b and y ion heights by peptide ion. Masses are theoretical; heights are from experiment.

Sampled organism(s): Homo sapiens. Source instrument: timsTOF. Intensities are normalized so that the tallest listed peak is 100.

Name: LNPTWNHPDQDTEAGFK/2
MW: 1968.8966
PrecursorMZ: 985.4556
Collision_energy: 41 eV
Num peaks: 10
228.134 100 b2
652.330 39 y6
726.357 48 b6
863.416 43 b7
895.416 53 y8
1010.443 17 y9
1075.496 20 b9
1318.581 44 b11
1358.597 61 y12
1419.629 25 b12

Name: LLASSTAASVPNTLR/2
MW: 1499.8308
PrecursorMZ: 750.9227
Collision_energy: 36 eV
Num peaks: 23
227.175 19 b2
288.203 29 y2
298.213 8 b3
385.245 34 b4
472.277 11 b5
503.294 38 y4
573.324 23 b6
600.346 100 y5
644.361 67 b7
699.415 39 y6
715.398 12 b8
786.447 49 y7
802.430 12 b9
857.484 67 y8
901.499 10 b10
928.521 36 y9
1029.569 9 y10
1112.595 7 b12
1116.601 22 y11
1203.633 16 y12
1213.642 13 b13
1274.670 33 y13
1387.754 19 y14

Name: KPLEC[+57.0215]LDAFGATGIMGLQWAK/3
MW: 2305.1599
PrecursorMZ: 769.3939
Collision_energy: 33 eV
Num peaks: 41
339.239 30 b3
404.229 34 y3
428.715 74 b7++
464.234 47 b8++
468.282 33 b4
473.763 63 y8++
502.273 73 y9++
532.288 42 y4
552.797 38 y10++
566.279 73 b10++
588.316 19 y11++
601.797 71 b11++
616.826 68 y12++
645.372 24 y5
652.321 42 b12++
680.832 54 b13++
690.361 60 y13++
702.393 75 y6
737.374 36 b14++
741.396 33 b6
802.894 59 b15++
831.405 47 b16++
833.434 100 y7
856.423 30 b7
927.460 48 b8
946.518 28 y8
951.976 42 b18++
984.471 33 y18++
1003.539 35 y9
1045.016 67 b19++
1074.529 25 b9
1080.534 23 b20++
1104.587 18 y10
1131.550 18 b10
1175.624 24 y11
1202.587 24 b11
1232.646 26 y12
1303.635 50 b12
1360.657 35 b13
1473.741 29 b14
1604.781 16 b15

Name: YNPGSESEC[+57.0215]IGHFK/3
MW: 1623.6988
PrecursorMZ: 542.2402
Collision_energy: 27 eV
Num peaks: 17
278.114 26 b2
294.181 12 y2
381.192 13 y6++
431.240 26 y3
488.262 16 y4
489.229 11 y8++
597.266 20 y10++
601.346 9 y5
625.777 7 y11++
648.262 17 b6
674.304 100 y12++
731.325 17 y13++
761.376 35 y6
890.419 13 y7
977.451 14 y8
1193.526 9 y10
1250.547 13 y11

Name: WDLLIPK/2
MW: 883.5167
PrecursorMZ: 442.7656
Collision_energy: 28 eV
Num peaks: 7
244.166 70 y2
302.114 39 b2
357.250 72 y3
415.198 100 b3
470.334 62 y4
583.418 75 y5
698.445 63 y6

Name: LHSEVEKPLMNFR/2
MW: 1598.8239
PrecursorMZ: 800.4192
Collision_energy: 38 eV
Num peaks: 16
251.150 79 b2
338.182 54 b3
436.230 62 y3
467.225 66 b4
566.293 72 b5
567.271 100 y4
680.355 49 y5
695.336 82 b6
777.408 57 y6
823.431 43 b7
905.503 60 y7
1034.545 96 y8
1133.614 35 y9
1164.608 55 b10
1262.656 51 y10
1349.688 31 y11

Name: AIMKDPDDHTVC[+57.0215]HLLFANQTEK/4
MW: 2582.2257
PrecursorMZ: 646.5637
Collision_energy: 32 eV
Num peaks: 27
276.155 49 y2
377.203 55 y3
505.262 49 y4
512.232 58 b9++
532.293 43 y9++
559.291 71 b5
562.756 43 b10++
612.290 45 b11++
619.305 28 y5
680.838 100 y11++
690.342 22 y6
692.305 82 b12++
760.835 59 b13++
771.371 12 b7
837.410 25 y7
849.425 36 y14++
873.919 33 b15++
886.398 20 b8
906.939 45 y15++
950.494 37 y8
1012.978 38 y17++
1023.456 26 b9
1063.578 27 y9
1070.492 25 y18++
1134.539 27 y19++
1223.573 46 b11
1383.603 17 b12

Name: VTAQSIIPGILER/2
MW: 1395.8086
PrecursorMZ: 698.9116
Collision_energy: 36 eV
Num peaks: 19
201.123 10 b2
304.162 11 y2
400.219 13 b4
417.246 8 y3
487.251 12 b5
530.330 11 y4
587.351 8 y5
600.335 24 b6
684.404 100 y6
713.419 11 b7
797.488 52 y7
810.472 4 b8
867.493 5 b9
910.572 33 y8
980.578 10 b10
997.604 35 y9
1125.663 18 y10
1196.700 7 y11
1297.747 5 y12

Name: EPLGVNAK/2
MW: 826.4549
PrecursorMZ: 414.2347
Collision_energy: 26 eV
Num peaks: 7
227.103 40 b2
340.187 61 b3
488.283 49 y5
496.277 56 b5
601.367 100 y6
610.320 42 b6
681.357 30 b7

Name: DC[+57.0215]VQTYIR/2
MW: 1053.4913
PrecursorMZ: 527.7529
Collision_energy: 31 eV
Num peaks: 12
276.065 100 b2
288.203 48 y2
375.133 45 b3
451.266 25 y3
503.192 30 b4
552.314 71 y4
604.240 46 b5
680.373 68 y5
767.303 9 b6
779.441 95 y6
880.387 18 b7
939.472 11 y7